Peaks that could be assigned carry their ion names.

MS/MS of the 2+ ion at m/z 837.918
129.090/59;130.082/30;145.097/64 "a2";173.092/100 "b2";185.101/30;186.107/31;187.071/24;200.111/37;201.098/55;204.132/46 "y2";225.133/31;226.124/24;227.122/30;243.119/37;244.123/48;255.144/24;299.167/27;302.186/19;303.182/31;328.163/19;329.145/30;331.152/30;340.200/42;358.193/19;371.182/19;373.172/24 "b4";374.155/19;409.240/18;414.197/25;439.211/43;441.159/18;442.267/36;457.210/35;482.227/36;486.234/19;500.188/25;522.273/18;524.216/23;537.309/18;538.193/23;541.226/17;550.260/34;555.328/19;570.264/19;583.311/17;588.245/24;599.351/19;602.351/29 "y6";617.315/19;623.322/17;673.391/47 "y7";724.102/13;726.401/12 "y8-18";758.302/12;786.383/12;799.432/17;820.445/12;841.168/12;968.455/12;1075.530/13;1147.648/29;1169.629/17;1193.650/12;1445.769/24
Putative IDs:
#1 TAAELDAMQAAGEIVGK 0.90
Modifications: none
Molecular formula: C70H119N19O26S
Share of listed intensity explained: 18%
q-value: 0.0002
Protein's organism: Corynebacterium glutamicum
Measured neutral mass: 1673.821 Da

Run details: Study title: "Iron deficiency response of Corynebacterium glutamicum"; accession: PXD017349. Source species: Corynebacterium glutamicum ATCC 13032. The sample: strain: ATCC 13032; genotype: wild type; material: cells; medium: glucose minimal medium; time: late exponential phase; treatment: regular iron; dose: 36 µM iron. Protease for the digest: trypsin. Source instrument: TripleTOF 6600.